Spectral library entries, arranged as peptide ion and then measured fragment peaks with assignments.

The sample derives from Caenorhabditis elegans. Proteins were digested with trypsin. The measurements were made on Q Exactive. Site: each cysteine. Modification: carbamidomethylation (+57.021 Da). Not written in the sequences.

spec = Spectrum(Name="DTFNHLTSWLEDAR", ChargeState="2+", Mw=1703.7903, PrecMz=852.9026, data=[(120.081, 413, "immonium F"), (129.102, 387), (175.119, 109, "y1"), (186.087, 145), (201.122, 106), (210.025, 928), (246.156, 999, "y2"), (251.149, 69, "internal-HL"), (283.104, 69), (300.131, 86), (325.186, 85), (361.180, 68, "y3"), (398.165, 96), (587.256, 130, "a5"), (598.367, 474), (614.305, 128, "y10++"), (615.251, 250, "b5"), (631.379, 75), (650.283, 78), (728.332, 265, "b6"), (768.478, 352), (795.396, 203, "y13++"), (835.393, 143), (844.387, 323, "precursor-NH3++"), (876.420, 265, "y7"), (888.422, 71), (931.538, 118), (955.450, 114), (977.468, 924, "y8"), (1015.536, 357), (1063.561, 103), (1079.560, 121), (1090.553, 477, "y9"), (1227.608, 137, "y10"), (1341.648, 85, "y11")])
ID confidence: almost certain, 99%

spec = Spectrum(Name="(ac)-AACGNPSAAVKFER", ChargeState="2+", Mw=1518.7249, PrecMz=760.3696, data=[(133.043, 336, "immonium C(cam)"), (175.119, 178, "y1"), (185.092, 157, "b2"), (202.119, 270), (232.075, 111, "internal-AC"), (254.113, 59), (287.080, 63), (299.061, 113), (311.136, 280), (332.103, 200, "internal-CGN"), (345.122, 158, "b3"), (399.257, 33), (403.138, 131, "internal-ACGN"), (426.235, 34, "internal-PSAAV"), (451.229, 152, "y3"), (471.165, 59), (502.779, 243, "y9++"), (503.282, 290, "y9++ iso1"), (516.190, 36, "b5"), (559.798, 39, "y10++"), (579.324, 121, "y4"), (588.314, 47, "y11++"), (668.328, 123, "y12++"), (678.393, 54, "y5"), (703.843, 154, "y13++"), (742.384, 34), (749.427, 149, "y6"), (781.879, 38), (782.881, 115), (820.461, 61, "y7"), (825.899, 48), (907.500, 67, "y8"), (1004.552, 999, "y9"), (1118.586, 61, "y10"), (1158.581, 54, "y11-NH3"), (1175.605, 156, "y11")])
ID confidence: almost certain, 99%

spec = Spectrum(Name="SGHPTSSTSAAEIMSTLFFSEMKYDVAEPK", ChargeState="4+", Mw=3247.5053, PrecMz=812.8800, data=[(226.154, 39, "y2-H2O"), (244.165, 273, "y2"), (258.089, 16), (261.159, 15, "internal-LF"), (266.149, 12), (282.118, 22, "b3"), (284.159, 40), (286.153, 48), (300.155, 69, "internal-VAE"), (314.170, 12, "internal-AEI"), (328.186, 60), (332.195, 18), (355.196, 40, "y3-H2O"), (357.158, 50), (364.162, 20), (397.186, 170), (400.191, 62), (403.674, 42), (412.680, 65, "b9-H2O++"), (421.188, 63), (439.193, 45), (447.223, 50), (448.199, 103, "b10-H2O++"), (457.204, 61, "b10++"), (483.714, 53, "b11-H2O++"), (485.215, 67), (492.722, 124, "b11++"), (512.308, 104), (518.297, 16), (539.232, 42), (543.313, 62, "y5"), (546.294, 63), (557.242, 146, "b12++"), (560.299, 38), (568.254, 71), (590.237, 21), (599.257, 20), (613.781, 37, "b13++"), (614.281, 41, "b13++ iso1"), (631.380, 20), (636.273, 17, "b7-H2O"), (639.289, 39), (648.809, 18, "y11++"), (658.338, 22, "y6"), (659.379, 144), (665.272, 37), (696.310, 86), (700.308, 18), (706.334, 16), (722.840, 72), (737.325, 41, "b8-H2O"), (755.330, 54, "b8"), (765.332, 58), (779.450, 56), (783.345, 58), (793.366, 999), (795.875, 93, "y13++"), (796.375, 122, "y13++ iso1"), (821.407, 62, "y7"), (824.353, 88, "b9-H2O"), (842.355, 62, "b9"), (889.418, 64), (889.930, 87), (895.393, 95, "b10-H2O"), (902.941, 99, "y15++"), (906.444, 91), (913.402, 181, "b10"), (946.460, 275, "y16++"), (977.474, 60), (984.433, 169, "b11"), (1001.438, 18), (1003.471, 45, "y17-NH3++"), (1012.482, 351), (1069.026, 172), (1080.543, 70, "y9"), (1109.593, 53), (1110.603, 176), (1113.480, 386, "b12"), (1133.030, 66, "y19++"), (1133.544, 108), (1168.547, 51, "y20++"), (1226.580, 62, "b13"), (1293.625, 35), (1296.618, 111, "y11"), (1347.580, 19), (1421.700, 15), (1443.688, 117, "y12"), (1590.754, 82, "y13"), (1648.765, 19), (1779.783, 21), (1780.775, 36), (2780.551, 16)])
ID confidence: almost certain, 99%